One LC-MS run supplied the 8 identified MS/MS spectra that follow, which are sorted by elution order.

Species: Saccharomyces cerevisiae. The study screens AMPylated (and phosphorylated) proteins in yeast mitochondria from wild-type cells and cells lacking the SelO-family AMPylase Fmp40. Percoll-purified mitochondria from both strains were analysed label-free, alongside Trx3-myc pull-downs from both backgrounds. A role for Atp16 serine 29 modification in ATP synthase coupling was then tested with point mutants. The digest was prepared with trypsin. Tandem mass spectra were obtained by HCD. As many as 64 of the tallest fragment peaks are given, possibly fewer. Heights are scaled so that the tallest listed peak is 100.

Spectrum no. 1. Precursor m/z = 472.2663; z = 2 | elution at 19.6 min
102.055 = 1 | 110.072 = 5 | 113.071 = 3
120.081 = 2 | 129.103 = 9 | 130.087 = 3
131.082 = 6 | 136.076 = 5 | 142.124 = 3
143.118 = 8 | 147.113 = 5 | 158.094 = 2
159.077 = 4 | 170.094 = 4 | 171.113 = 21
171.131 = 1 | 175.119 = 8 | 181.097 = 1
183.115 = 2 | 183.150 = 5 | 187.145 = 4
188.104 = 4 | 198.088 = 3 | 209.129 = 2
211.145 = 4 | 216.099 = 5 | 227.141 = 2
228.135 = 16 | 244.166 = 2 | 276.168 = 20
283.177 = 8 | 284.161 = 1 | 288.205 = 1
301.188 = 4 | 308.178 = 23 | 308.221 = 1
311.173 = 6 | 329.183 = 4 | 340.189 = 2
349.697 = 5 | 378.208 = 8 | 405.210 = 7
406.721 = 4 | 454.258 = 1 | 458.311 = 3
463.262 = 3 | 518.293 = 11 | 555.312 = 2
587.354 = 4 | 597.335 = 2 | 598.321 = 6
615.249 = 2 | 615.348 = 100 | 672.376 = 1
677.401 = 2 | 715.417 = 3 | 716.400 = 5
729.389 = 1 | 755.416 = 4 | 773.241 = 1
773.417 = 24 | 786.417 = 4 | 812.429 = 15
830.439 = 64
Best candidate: LGGTPLETR [99%]
Peaks accounted for: 102.055 immonium E | 131.082 int GT-28 | 143.118 a2 | 158.094 y1-17 | 159.077 int GT | 171.113 b2 | 175.119 y1 | 183.150 int PL-28 | 198.088 int GGT-18 | 211.145 int PL | 216.099 int GGT | 228.135 b3 | 276.168 y2 | 301.188 a4 | 308.178 y5^2+ | 311.173 b4-18 | 329.183 b4 | 340.189 int PLE | 349.697 y6-18^2+ | 378.208 y7-18^2+ | 405.210 y3 | 406.721 y8-18^2+ | 463.262 p-18^2+ | 518.293 y4 | 597.335 y5-18 | 598.321 y5-17 | 615.348 y5 | 716.400 y6 | 773.417 y7 | 812.429 y8-18 | 830.439 y8

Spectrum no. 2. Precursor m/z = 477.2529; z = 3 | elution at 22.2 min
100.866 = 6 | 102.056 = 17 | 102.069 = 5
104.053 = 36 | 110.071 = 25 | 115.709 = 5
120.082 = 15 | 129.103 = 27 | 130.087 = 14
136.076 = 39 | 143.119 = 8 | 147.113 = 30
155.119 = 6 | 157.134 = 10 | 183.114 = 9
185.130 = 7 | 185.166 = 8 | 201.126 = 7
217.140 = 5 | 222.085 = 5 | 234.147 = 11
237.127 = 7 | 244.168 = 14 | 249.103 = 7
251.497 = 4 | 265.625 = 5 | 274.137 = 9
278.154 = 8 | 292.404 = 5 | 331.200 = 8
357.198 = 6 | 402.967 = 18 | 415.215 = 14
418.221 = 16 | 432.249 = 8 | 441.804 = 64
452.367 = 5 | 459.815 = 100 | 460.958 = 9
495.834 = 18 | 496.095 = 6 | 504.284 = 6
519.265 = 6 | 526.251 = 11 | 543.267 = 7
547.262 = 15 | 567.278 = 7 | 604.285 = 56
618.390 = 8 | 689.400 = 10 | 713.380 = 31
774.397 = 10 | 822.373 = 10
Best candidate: RFNEGLGLQHMK [99%]
Peaks accounted for: 102.056 immonium E | 104.053 immonium M | 110.071 immonium H | 120.082 immonium F | 129.103 y1-18 | 130.087 y1-17 | 147.113 y1 | 265.625 b4-17^2+ | 274.137 b4^2+ | 278.154 y2 | 357.198 y6^2+ | 415.215 y3 | 418.221 b3 | 526.251 y4-17 | 543.267 y4 | 547.262 b4 | 604.285 b5 | 713.380 y6 | 774.397 b7

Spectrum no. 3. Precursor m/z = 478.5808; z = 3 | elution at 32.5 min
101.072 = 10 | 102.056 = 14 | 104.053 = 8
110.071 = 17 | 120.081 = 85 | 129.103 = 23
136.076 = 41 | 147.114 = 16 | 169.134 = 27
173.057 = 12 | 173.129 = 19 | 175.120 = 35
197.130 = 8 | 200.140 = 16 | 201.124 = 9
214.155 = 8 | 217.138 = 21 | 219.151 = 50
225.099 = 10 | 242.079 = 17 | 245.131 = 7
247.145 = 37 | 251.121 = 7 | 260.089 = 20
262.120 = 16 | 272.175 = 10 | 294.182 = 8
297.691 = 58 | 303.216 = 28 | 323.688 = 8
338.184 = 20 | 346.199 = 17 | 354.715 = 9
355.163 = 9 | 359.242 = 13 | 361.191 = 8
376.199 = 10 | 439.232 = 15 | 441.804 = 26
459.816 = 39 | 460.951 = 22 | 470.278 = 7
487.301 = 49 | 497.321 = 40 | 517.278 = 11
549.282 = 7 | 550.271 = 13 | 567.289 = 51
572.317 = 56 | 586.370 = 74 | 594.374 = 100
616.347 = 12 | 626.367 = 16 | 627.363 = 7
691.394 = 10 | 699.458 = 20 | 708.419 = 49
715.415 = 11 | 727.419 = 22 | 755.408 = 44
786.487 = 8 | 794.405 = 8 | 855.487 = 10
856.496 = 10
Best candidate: IMFENNIPGDKR [90%]
Peaks accounted for: 102.056 immonium E | 104.053 immonium M | 120.081 immonium F | 175.120 y1 | 217.138 a2 | 245.131 b2 | 303.216 y2 | 572.317 y5

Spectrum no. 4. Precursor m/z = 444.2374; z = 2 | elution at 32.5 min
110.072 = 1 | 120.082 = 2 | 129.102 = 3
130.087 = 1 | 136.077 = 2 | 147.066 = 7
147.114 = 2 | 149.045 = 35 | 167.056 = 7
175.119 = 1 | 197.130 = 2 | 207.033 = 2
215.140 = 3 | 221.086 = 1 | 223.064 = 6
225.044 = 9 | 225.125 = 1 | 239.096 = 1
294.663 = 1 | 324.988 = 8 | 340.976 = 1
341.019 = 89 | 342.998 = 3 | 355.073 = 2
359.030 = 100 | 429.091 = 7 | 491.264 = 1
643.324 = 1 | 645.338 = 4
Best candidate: ELGPTGWK [90%]
Peaks accounted for: 129.102 y1-18 | 130.087 y1-17 | 147.114 y1 | 215.140 a2 | 225.125 b2-18 | 294.663 y5^2+ | 491.264 y4 | 645.338 y6

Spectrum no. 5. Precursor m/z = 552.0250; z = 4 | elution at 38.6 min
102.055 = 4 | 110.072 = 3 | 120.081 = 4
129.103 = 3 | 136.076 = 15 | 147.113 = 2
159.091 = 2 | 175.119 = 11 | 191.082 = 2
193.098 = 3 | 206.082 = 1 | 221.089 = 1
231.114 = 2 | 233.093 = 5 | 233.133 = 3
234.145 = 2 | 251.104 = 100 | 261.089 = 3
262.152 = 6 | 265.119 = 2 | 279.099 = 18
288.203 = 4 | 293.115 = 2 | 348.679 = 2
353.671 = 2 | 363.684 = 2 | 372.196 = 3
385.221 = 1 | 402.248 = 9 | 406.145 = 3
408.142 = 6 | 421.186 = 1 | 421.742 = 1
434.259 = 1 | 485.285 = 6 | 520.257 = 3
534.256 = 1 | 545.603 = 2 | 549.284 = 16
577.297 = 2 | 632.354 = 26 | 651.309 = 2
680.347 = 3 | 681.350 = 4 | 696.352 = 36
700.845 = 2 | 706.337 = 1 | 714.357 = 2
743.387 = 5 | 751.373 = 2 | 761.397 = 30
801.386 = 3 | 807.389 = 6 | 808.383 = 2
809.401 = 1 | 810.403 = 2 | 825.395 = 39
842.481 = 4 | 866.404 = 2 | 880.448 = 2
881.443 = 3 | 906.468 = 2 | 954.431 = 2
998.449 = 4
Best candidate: VPEGHVWVTGDNLSHSLDSR [90%]
Peaks accounted for: 102.055 immonium E | 110.072 immonium H | 159.091 immonium W | 175.119 y1 | 262.152 y2 | 348.679 y6-18^2+ | 520.257 b5 | 577.297 y5 | 651.309 y12^2+ | 696.352 y6-18 | 700.845 y13^2+ | 714.357 y6 | 801.386 y7
Probably co-isolated: DYEFM(ox)NIR [z=2] - 279.099 b2 | 288.203 y2 | 402.248 y3 | 408.142 b3 | 549.284 y4 | 825.395 y6

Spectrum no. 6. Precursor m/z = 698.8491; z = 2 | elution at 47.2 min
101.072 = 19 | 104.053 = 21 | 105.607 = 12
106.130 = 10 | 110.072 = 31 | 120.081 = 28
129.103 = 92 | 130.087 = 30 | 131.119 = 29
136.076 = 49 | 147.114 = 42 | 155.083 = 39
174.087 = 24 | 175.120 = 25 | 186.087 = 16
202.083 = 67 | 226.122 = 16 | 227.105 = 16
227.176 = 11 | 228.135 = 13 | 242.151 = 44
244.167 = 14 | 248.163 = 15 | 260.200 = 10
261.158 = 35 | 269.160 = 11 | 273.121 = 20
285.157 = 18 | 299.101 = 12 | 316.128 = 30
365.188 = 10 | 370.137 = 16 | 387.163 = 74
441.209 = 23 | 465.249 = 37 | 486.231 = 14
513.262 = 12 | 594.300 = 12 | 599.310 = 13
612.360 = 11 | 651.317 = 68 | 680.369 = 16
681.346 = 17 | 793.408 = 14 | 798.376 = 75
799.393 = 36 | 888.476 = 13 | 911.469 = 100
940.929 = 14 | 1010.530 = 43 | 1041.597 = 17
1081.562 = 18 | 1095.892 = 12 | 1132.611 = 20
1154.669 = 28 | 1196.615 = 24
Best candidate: NSNAVIFGEGFNK [99%]
Peaks accounted for: 120.081 immonium F | 129.103 y1-18 | 130.087 y1-17 | 147.114 y1 | 174.087 a2 | 186.087 int NA | 202.083 b2 | 261.158 y2 | 273.121 int SNA | 285.157 int NAV | 299.101 b3-17 | 316.128 b3 | 370.137 b4-17 | 387.163 b4 | 465.249 y4 | 486.231 b5 | 594.300 y5 | 599.310 b6 | 651.317 y6 | 798.376 y7 | 911.469 y8 | 1010.530 y9 | 1081.562 y10

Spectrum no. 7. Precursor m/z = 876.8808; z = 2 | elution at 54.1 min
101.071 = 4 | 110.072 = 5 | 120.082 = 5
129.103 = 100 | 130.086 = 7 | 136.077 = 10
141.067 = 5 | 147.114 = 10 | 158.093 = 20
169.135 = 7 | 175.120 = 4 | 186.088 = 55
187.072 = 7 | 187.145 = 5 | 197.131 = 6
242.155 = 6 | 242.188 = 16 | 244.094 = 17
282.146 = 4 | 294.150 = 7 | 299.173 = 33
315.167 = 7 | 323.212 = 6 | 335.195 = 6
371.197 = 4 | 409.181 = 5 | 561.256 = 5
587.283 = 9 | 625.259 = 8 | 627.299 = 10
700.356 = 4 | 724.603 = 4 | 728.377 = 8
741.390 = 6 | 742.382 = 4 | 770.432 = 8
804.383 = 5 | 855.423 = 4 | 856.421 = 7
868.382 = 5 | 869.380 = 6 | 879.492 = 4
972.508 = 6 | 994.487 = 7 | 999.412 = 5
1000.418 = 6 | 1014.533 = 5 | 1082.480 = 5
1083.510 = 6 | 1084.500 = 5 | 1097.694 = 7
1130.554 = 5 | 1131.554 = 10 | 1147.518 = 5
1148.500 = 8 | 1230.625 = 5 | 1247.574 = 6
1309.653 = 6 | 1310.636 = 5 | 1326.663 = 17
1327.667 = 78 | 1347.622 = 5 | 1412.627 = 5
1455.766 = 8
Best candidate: GEGVTYFMSGVTDDM(ox)K [90%]
Peaks accounted for: 120.082 immonium F | 129.103 y1-18 | 130.086 y1-17 | 136.077 immonium Y | 147.114 y1 | 187.072 b2 | 244.094 b3 | 294.150 y2 | 409.181 y3 | 561.256 y5-64 | 625.259 y5 | 804.383 y8-64 | 868.382 y8 | 869.380 y8 iso1 | 999.412 y9 | 1000.418 y9 iso1

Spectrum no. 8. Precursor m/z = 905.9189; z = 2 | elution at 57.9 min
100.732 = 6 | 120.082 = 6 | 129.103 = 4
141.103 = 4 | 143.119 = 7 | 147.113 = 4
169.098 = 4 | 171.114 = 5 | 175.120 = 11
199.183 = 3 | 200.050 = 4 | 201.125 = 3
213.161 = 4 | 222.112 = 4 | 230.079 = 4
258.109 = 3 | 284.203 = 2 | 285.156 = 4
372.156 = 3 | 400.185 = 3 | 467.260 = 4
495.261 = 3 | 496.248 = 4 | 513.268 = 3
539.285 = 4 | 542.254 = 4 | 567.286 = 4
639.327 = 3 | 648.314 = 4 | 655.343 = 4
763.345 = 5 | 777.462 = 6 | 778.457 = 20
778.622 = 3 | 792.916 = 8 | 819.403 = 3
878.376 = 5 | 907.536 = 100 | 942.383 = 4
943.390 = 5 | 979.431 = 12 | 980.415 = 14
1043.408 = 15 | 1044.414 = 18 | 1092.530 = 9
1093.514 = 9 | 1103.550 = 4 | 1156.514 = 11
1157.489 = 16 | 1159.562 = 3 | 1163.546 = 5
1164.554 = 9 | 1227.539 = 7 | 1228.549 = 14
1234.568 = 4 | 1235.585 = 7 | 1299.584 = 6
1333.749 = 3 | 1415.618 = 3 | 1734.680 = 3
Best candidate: LGLNDAAITDEFNM(ox)DR [90%]
Peaks accounted for: 120.082 immonium F | 143.119 a2 | 171.114 b2 | 175.120 y1 | 284.203 b3 | 495.261 b5-18 | 496.248 b5-17 | 513.268 b5 | 567.286 b6-17 | 655.343 b7 | 763.345 y6-64 | 1043.408 y8 | 1044.414 y8 iso1 | 1156.514 y9 | 1163.546 y10-64 | 1227.539 y10